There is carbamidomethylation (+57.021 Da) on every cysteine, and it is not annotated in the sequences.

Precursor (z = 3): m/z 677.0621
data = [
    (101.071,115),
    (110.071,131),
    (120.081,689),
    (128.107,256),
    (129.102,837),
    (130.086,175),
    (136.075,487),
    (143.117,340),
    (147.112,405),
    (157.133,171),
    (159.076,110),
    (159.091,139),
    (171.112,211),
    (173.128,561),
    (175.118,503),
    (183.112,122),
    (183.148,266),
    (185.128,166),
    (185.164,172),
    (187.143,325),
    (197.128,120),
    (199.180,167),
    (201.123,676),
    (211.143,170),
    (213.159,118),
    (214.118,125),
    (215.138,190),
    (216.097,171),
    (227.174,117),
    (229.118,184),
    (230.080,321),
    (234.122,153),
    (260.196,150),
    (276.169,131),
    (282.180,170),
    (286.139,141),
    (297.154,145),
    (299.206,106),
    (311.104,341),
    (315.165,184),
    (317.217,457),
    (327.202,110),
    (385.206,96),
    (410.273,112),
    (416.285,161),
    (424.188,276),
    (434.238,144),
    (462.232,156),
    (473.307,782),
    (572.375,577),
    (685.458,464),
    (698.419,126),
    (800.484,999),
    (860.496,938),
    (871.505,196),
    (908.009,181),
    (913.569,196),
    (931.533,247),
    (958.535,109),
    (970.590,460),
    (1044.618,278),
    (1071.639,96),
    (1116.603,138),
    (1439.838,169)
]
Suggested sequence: VTNFKPIASTGLDLVGVGLK
Est. probability: 99%
Modified residues: none; Chemical formula: C93H157N23O27; Calculated monoisotopic mass: 2028.1619 Da; Precursor error: +1.3 ppm; Explained intensity: 69%; Bonds covered: 16 of 19; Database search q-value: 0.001; Measured neutral mass: 2028.164 Da
Assignments:
m/z 147.112: y1
m/z 260.196: y2
m/z 317.217: y3
m/z 416.285: y4
m/z 473.307: y5
m/z 572.375: y6
m/z 685.458: y7
m/z 800.484: y8
m/z 913.569: y9
m/z 970.590: y10
m/z 1071.639: y11
m/z 1439.838: y15
m/z 201.123: b2
m/z 315.165: b3
m/z 462.232: b4
m/z 871.505: b8
m/z 958.535: b9
m/z 1116.603: b11
m/z 129.102: y1-H2O
m/z 130.086: y1-NH3
m/z 299.206: y3-H2O
m/z 183.112: b2-H2O
m/z 297.154: b3-H2O
m/z 173.128: a2
m/z 434.238: a4
m/z 143.117: int. GL-CO
m/z 157.133: int. IA-CO
m/z 159.076: int. AS
m/z 171.112: int. GL
m/z 183.148: int. PI-CO
m/z 185.128: int. IA
m/z 185.164: int. LV-CO
m/z 211.143: int. PI
m/z 213.159: int. LV
m/z 214.118: int. GVG
m/z 216.097: int. TN
m/z 229.118: int. LD
m/z 276.169: int. FK
m/z 282.180: int. PIA
m/z 286.139: int. GLD
m/z 327.202: int. GVGL
m/z 385.206: int. DLVG
m/z 410.273: int. KPIA
m/z 120.081: imm. F

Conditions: Proteins were subjected to digestion with trypsin.